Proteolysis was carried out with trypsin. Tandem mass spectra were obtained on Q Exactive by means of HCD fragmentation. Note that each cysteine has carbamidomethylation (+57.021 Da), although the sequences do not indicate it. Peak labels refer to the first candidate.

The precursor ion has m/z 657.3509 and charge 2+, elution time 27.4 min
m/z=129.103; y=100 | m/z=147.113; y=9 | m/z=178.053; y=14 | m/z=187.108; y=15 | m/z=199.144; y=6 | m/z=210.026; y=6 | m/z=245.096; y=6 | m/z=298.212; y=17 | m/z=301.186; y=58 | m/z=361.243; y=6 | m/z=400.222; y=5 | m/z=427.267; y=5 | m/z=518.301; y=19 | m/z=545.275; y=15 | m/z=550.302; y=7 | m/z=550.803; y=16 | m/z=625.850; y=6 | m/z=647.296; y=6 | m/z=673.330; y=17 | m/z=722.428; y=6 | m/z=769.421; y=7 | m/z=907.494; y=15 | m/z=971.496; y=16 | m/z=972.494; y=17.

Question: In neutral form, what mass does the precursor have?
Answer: The calculation (m/z − 1.00728) × 2 returns 1312.687 Da.

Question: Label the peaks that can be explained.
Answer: y(1)-H2O+ (129.103) | y(1)+ (147.113) | a(2)+ (187.108) | y(3)+ (301.186) | b(4)+ (400.222) | int. KGQI (427.267) | y(11)-CH4SO++ (518.301) | y(5)+ (545.275) | y(11)++ (550.302) | y(7)+ (673.330) | b(8)+ (769.421) | y(10)-CH4SO+ (907.494) | y(10)+ (971.496) | y(10)+ iso1 (972.494)

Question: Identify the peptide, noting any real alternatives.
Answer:
- DVKGQIGAPM(ox)PGK: 99%

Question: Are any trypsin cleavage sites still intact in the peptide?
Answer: It contains 1, located after K3.

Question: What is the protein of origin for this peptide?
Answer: Pyruvate carboxylase, mitochondrial (PC, P11498, Homo sapiens), residues 1107 to 1119.